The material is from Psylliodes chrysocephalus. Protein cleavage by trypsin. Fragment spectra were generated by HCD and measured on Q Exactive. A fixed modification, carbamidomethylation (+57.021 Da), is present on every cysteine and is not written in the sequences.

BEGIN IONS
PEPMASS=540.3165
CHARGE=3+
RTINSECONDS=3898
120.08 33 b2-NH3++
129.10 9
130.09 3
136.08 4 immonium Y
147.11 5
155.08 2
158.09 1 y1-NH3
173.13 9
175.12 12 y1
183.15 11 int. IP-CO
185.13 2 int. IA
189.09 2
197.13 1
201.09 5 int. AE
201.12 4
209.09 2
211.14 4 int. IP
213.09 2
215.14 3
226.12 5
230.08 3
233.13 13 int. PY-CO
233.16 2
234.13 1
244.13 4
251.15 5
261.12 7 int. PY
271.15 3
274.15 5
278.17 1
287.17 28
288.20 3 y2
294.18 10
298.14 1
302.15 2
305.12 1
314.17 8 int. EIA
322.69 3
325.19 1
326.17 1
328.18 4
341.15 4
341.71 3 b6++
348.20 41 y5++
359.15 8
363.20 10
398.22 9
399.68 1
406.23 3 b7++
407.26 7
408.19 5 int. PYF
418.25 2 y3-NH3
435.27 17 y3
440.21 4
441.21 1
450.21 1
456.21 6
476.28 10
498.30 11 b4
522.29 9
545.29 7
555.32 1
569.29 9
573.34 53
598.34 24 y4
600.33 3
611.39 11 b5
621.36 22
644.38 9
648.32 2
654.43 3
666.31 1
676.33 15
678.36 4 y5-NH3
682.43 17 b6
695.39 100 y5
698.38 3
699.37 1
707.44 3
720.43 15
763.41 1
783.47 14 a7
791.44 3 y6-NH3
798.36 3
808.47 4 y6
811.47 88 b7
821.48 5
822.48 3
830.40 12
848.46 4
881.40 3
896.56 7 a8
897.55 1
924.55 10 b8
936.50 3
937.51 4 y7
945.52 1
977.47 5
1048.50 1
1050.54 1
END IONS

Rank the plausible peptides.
{"VRLEIAEIPYFIR": "99%"}